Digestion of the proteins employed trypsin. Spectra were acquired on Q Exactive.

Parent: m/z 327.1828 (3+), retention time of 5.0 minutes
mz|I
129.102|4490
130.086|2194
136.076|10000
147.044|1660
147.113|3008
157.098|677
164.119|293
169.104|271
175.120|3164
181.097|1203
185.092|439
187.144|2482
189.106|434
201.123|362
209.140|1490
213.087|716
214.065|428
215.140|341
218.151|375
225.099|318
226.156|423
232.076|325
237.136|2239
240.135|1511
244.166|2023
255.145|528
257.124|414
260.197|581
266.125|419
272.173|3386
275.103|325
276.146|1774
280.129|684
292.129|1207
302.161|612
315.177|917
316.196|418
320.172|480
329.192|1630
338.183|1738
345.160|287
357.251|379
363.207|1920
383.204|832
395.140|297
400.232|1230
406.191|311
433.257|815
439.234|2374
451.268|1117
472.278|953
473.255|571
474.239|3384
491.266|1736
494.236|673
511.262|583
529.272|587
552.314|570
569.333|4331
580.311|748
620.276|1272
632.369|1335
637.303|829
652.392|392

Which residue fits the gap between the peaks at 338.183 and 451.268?
The interval measures 113.085 and matches leucine or isoleucine (L/I), residue mass 113.084.

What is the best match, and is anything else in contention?
HVTLEQPR (firm, 99%)

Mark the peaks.
175.120 (y1+) | 209.140 (a2+) | 237.136 (b2+) | 255.145 (y2-NH3+) | 272.173 (y2+) | 320.172 (b3-H2O+) | 338.183 (b3+) | 383.204 (y3-NH3+) | 400.232 (y3+) | 433.257 (b4-H2O+) | 451.268 (b4+) | 511.262 (y4-H2O+) | 529.272 (y4+) | 552.314 (a5+) | 580.311 (b5+)

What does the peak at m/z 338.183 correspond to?
Identity of m/z 338.183: b3+ - the first 3 residues (HVT), charge 1+.

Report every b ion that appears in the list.
b2, b3, b4 and b5.

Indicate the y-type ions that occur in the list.
y1, y2, y3 and y4.

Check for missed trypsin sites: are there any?
Zero missed sites.